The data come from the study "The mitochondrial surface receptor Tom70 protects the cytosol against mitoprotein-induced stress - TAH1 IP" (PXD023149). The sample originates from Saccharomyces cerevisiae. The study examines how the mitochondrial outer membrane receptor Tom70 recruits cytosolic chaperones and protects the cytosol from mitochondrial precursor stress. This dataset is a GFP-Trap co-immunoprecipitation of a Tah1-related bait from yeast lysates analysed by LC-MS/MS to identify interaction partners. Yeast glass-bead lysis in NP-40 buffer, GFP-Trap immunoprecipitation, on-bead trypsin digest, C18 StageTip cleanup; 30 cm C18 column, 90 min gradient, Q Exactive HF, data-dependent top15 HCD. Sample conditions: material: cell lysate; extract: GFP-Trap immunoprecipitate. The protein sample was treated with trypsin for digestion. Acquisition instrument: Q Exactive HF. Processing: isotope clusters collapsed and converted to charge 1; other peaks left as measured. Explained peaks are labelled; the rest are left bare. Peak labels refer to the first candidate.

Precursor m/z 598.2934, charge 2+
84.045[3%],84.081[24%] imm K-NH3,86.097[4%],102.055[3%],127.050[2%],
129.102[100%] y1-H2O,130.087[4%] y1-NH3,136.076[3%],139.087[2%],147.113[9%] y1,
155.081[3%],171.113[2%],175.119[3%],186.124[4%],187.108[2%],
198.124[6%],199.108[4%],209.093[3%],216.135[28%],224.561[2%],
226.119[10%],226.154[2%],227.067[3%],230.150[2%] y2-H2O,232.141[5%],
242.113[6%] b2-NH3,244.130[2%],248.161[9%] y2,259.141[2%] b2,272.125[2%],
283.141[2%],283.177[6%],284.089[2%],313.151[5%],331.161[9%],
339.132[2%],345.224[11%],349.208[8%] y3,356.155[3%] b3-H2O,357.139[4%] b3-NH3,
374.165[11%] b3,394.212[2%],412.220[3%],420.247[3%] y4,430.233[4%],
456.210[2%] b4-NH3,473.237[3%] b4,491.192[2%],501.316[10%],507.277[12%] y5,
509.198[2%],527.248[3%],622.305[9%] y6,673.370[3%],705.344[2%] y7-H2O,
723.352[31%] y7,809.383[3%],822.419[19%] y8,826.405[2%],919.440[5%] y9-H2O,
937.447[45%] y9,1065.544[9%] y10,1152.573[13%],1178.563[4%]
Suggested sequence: (+43.01)-SKDVTDSATTK
Estimated confidence: 85%
PTMs: carbamylation on the N-terminus
Elemental formula: C47H82N14O22
Precursor error: -0.5 ppm
Explained intensity: 64%
Bond coverage: 10 of 10
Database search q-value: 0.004
Protein: Suppressor protein STM1 (STM1, P39015)
Order not shown by the fragments: none